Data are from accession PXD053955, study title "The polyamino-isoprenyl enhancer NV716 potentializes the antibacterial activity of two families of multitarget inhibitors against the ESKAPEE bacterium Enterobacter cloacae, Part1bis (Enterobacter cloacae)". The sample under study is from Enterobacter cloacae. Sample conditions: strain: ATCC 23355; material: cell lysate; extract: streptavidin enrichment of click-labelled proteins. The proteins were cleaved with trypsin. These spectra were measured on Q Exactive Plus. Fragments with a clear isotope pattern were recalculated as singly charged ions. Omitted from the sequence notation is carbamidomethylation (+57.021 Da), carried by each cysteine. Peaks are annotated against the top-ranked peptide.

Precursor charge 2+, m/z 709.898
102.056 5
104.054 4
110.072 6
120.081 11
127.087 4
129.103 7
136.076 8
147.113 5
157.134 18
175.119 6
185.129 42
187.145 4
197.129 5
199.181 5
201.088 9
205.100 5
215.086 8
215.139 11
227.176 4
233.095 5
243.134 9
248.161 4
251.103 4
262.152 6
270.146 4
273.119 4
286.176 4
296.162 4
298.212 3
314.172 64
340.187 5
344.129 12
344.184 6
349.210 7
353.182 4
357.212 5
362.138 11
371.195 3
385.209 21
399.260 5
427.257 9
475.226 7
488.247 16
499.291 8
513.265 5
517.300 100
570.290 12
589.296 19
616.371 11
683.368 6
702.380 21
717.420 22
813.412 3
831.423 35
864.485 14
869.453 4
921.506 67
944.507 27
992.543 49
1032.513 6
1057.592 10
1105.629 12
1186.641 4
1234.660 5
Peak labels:
147.113  y(1)
248.161  y(2)
349.210  y(3)
517.300  y(5)
616.371  y(6)
717.420  y(7)
864.485  y(8)
921.506  y(9)
992.543  y(10)
1105.629  y(11)
1234.660  y(12)
185.129  b(2)
314.172  b(3)
427.257  b(4)
702.380  b(7)
129.103  y(1)-H2O
499.291  y(5)-H2O
296.162  b(3)-H2O
157.134  a(2)
286.176  a(3)
399.260  a(4)
197.129  internal VP
201.088  internal AE
215.139  internal EL-CO
243.134  internal EL
270.146  internal PAT
371.195  internal ELAG
385.209  internal AELA
102.056  imm(E)
120.081  imm(F)
Sequence: IAELAGFTVPATTK
How sure: 99%
Also possible: none
Molecular formula: C65H107N15O20; Monoisotopic mass: 1417.7817 Da; Share of listed intensity explained: 67%; Cleavages seen: 11 of 13; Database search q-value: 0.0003; Observed mass: 1417.781 Da